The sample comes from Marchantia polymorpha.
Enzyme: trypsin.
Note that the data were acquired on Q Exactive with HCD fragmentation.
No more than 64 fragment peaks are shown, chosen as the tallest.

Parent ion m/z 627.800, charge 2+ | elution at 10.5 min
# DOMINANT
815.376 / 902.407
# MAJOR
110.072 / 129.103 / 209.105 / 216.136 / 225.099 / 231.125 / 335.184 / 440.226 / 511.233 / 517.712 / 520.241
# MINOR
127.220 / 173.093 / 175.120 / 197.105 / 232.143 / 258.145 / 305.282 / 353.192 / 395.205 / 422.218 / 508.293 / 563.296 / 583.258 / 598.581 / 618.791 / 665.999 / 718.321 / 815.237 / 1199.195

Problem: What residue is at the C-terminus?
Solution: R = arginine.

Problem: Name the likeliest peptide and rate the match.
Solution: SKHSPPEMEGR
Est. probability: 0.99

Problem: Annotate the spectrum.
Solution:
110.072	imm. H
175.120	y1
197.105	internal HS-CO
216.136	b2
225.099	internal HS
232.143	y2
335.184	b3-H2O
353.192	b3
422.218	b4-H2O
440.226	b4
511.233	y9-H2O(2+)
520.241	y9(2+)
618.791	p-H2O(2+)
718.321	y6
815.376	y7
902.407	y8

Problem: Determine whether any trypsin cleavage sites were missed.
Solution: 1: after K2.

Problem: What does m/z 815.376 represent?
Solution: Identity of m/z 815.376: y7 - the last 7 residues (PPEMEGR), charge 1+.